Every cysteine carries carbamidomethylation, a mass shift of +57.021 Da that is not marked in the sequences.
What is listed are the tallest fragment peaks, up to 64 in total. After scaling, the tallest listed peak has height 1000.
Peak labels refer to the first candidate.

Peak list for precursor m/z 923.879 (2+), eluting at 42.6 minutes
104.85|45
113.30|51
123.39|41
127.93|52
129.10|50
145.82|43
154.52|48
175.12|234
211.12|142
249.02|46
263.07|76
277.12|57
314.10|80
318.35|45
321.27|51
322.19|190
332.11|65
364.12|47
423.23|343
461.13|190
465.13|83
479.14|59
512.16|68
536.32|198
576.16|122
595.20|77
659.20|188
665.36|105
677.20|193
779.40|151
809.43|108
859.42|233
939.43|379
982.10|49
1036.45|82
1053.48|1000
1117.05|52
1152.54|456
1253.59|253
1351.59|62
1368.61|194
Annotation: 175.12 -> y1 +R, 322.19 -> y2 +F, 423.23 -> y3 +T, 536.32 -> y4 +I, 665.36 -> y5 +E, 779.40 -> y6 +N, 939.43 -> y7 +C, 1053.48 -> y8 +N, 1152.54 -> y9 +V, 1253.59 -> y10 +T, 1368.61 -> y11 +D, 332.11 -> b3 +ESD, 479.14 -> b4 +M(ox), 1036.45 -> y8-NH3, 1351.59 -> y11-NH3, 314.10 -> b3-H2O, 461.13 -> b4-H2O, 576.16 -> b5-H2O, 677.20 -> b6-H2O, 263.07 -> int. DM(ox), 364.12 -> int. M(ox)DT, 465.13 -> int. SDM(ox)D
Sequence: ESDM(ox)DTVNCNEITFR (prob. 99%)
Modified residues: oxidation on M4
Chemical formula: C73H115N21O31S2
Cleavages seen: 12 of 14
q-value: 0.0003
Residues the ladder does not order: E1-D3

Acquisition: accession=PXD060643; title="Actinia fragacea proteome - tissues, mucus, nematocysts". Taxonomy: Actinia fragacea. Sample conditions: material: nematocysts; extract: SDT buffer protein extract, trypsin digest. The proteins had been digested by trypsin. The mass spectrometer was Q Exactive HF.